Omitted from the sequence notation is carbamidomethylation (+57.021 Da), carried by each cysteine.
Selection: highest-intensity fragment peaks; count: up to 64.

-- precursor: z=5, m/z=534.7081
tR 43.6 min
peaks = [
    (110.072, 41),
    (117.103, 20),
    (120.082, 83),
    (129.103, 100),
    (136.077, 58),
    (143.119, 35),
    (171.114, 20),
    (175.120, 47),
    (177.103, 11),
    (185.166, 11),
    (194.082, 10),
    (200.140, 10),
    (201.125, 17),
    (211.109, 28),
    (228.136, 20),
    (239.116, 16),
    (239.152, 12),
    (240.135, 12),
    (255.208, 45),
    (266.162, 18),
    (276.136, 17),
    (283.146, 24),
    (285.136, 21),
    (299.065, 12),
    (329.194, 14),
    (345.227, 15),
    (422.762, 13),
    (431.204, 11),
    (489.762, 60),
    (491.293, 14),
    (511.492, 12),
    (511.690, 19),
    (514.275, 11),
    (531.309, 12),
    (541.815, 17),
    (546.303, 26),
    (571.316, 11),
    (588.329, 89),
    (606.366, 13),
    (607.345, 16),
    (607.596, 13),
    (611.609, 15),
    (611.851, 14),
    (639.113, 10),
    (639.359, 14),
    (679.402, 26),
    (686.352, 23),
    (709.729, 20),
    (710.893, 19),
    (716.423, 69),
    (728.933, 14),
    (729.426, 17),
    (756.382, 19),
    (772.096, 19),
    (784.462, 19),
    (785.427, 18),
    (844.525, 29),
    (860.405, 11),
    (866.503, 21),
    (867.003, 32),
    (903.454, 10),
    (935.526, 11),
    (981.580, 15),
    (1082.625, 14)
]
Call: VQKGLQFHFQVFKTHKKGWGLR
Est. probability: 0.99
Other possibilities: nothing close
Modified residues: none; Chemical formula: C127H193N37O27; Calculated monoisotopic mass: 2668.4867 Da; Precursor error: +6.5 ppm; Explained intensity: 52%; Source protein: Histone-lysine N-methyltransferase SETMAR (SETMAR, Q53H47); Location: 133-154; Species: Homo sapiens
Identified fragments: Imm-H (110.072) | Imm-F (120.082) | int(GL-CO) (143.119) | int(GL) (171.114) | y(1) (175.120) | a(2) (200.140) | b(2)-NH3 (211.109) | b(2) (228.136) | int(TH) (239.116) | y(4)(2+) (266.162) | int(QF) (276.136) | int(FH) (285.136) | y(3) (345.227) | y(7)(2+) (422.762) | y(8)(2+) (491.293) | y(4)-NH3 (514.275) | y(4) (531.309) | y(9)(2+) (541.815) | y(5) (588.329) | y(11)(2+) (679.402) | y(6) (716.423) | y(12)(2+) (728.933) | y(19)(3+) (772.096) | y(13)-NH3(2+) (784.462) | y(7) (844.525) | y(14)(2+) (866.503) | y(14)(2+) 13C (867.003) | y(8) (981.580) | y(9) (1082.625)

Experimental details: The sample was obtained from Homo sapiens. Acquired with HCD fragmentation.